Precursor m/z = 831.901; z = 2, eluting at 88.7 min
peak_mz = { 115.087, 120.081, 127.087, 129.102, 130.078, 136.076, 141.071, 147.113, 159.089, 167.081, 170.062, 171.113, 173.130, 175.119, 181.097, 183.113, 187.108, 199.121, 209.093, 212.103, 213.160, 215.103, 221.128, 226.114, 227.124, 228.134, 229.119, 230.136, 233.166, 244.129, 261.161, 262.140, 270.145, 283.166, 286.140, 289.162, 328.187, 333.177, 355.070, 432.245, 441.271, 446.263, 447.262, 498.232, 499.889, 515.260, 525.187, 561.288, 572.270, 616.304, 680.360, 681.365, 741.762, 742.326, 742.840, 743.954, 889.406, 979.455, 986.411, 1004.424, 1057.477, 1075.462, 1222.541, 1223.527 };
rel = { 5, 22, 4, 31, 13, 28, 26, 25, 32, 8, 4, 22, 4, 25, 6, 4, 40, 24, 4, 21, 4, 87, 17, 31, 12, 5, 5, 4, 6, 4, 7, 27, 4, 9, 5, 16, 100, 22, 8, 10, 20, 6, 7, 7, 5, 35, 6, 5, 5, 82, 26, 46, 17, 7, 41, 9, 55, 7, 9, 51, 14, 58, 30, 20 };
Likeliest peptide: DVIIFAN(+0.98)GTDTPENR
Confidence: 0.99
Runners-up: none
Modified residues: deamidation on N7 | Monoisotopic mass: 1661.7897 Da | Share of listed intensity explained: 50% | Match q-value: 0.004 | Observed mass: 1661.787 Da | Order taken from the database: D1-V2, G8-D10, P12-E13
Fragment ions:
F immonium: 120.081
y(1): 175.119
a(2): 187.108
VI internal: 213.160
b(2): 215.103
IF-CO internal: 233.166
IF internal: 261.161
y(2): 289.162
b(3): 328.187
b(4): 441.271
y(4)-NH3: 498.232
y(4): 515.260
y(5): 616.304
y(8): 889.406
y(9)-H2O: 986.411
y(9): 1004.424
y(10): 1075.462
y(11): 1222.541

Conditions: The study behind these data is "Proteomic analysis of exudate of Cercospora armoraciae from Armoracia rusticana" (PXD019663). Sample origin: Cercospora armoraciae. This study characterises the proteins in droplet exudate produced by the horseradish leaf spot pathogen Cercospora armoraciae grown on potato dextrose agar, to explore the exudate's possible role in virulence. A single pooled exudate sample was analysed by shotgun proteomics, with no comparison groups. Exudate collected after 20 days on PDA; cold acetone precipitation, urea/SDS solubilisation, DTT/iodoacetamide, filter-aided trypsin digestion; nano-LC C18 120 min gradient on Q Exactive, data-dependent HCD MS/MS, label-free. Experimental condition: material: hyphal exudate droplets; medium: potato dextrose agar; time: 20 days growth. Proteolytic enzyme: trypsin. Instrument for these spectra: Orbitrap Fusion Lumos.